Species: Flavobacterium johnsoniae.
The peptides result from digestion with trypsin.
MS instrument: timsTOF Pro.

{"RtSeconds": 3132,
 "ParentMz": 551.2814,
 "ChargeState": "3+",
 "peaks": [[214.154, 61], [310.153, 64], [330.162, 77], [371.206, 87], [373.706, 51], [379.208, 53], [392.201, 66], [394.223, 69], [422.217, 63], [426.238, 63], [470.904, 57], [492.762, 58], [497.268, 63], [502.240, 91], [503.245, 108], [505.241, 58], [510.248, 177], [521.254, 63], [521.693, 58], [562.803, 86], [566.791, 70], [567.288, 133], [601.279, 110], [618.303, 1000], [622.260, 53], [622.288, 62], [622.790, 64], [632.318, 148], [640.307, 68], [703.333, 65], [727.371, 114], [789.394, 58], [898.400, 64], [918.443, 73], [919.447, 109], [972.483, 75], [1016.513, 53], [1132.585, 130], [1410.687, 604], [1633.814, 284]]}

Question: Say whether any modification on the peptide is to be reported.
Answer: Yes; carbamidomethylation on C12.

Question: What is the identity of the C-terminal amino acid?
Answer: R, arginine.

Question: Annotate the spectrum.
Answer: [(214.154, "a2+"), (371.206, "b3-H2O+"), (373.706, "y6++"), (392.201, "internal IFM"), (470.904, "y12+++"), (502.240, "b4-H2O+"), (503.245, "y4-H2O+"), (510.248, "y9++"), (521.254, "y4+"), (566.791, "y10++"), (601.279, "y5-NH3+"), (618.303, "y5+"), (632.318, "y11++"), (918.443, "y8+"), (1016.513, "b9-H2O+"), (1132.585, "y10+"), (1410.687, "y12+")]

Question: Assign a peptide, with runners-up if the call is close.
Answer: QIFMITDGKPSC(+57.02)VR
Confidence: 99%